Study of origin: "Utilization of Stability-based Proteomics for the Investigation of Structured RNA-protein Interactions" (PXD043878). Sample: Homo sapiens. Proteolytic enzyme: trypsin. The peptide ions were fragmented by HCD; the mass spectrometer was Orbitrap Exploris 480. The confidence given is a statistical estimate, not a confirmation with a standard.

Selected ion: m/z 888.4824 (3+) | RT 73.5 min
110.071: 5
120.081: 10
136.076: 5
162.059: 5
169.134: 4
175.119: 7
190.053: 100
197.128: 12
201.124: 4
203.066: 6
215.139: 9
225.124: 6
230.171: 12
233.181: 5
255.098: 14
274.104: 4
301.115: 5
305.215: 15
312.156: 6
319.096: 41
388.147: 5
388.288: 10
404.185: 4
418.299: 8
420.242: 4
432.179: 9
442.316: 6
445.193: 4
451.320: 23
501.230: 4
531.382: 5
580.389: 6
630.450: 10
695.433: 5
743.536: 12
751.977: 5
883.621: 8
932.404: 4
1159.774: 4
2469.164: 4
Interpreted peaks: immonium Y at 136.08, a1+ at 162.06, b1+ at 190.05, int. TL-H2O at 197.13, int. LS at 201.12, int. SD at 203.07, int. TL at 215.14, b2-CH4SO+ at 255.10, int. SDA at 274.10, int. DAN at 301.12, cleaved tag at 305.22, b2+ at 319.10, int. SDAN at 388.15, a3+ at 404.19, b3+ at 432.18, y2++ at 442.32, int. ELSD at 445.19, y1+ at 451.32, y4++ at 580.39, y6++ at 695.43, y7++ at 751.98, y2+ at 883.62, b8+ at 932.40, y4+ at 1159.77
ID: (+42.01)-M(+15.99)ELSDANLQTLTEYLK(+304.21)K(+304.21), 0.99
Modifications: acetylation on the N-terminus, oxidation on M1, a TMTpro tag on K16 and a TMTpro tag on K17
Monoisotopic mass: 2662.4385 Da
Explained intensity: 73%